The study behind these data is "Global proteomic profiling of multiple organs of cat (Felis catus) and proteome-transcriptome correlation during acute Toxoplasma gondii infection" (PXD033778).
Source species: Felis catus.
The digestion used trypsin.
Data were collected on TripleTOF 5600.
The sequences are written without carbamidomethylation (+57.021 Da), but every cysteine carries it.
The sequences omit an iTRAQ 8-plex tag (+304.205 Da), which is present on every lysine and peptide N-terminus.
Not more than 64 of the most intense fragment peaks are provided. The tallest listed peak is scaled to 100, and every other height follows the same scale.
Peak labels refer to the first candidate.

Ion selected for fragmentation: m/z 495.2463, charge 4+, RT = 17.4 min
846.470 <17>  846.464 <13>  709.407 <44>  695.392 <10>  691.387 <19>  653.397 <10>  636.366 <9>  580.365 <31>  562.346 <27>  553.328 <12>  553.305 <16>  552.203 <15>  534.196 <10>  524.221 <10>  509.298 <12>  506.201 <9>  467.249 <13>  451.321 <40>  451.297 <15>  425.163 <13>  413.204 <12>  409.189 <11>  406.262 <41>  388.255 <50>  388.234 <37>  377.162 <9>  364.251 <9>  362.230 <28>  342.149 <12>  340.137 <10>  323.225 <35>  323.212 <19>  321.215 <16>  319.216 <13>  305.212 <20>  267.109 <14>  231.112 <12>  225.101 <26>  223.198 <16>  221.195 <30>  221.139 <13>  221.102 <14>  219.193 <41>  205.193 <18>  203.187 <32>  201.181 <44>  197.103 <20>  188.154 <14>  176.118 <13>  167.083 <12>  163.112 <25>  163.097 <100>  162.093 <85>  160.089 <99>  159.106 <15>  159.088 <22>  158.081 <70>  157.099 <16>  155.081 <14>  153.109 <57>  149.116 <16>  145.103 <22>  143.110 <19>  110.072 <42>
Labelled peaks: 451.321 (y1), 580.365 (y2), 709.407 (y3), 846.464 (y4), 467.249 (y5++), 406.262 (b1), 553.328 (b2), 562.346 (y2-H2O), 691.387 (y3-H2O), 636.366 (b3-H2O), 110.072 (imm H), 305.212 (tag ion)
Candidate sequences:
- TFTEM(ox)DSHEEK (0.99)
PTMs: oxidation on M5
Precursor mass error: -2.5 ppm
Share of listed intensity explained: 20%
Bonds covered: 7 of 10
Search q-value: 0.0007
Protein's organism: Felis catus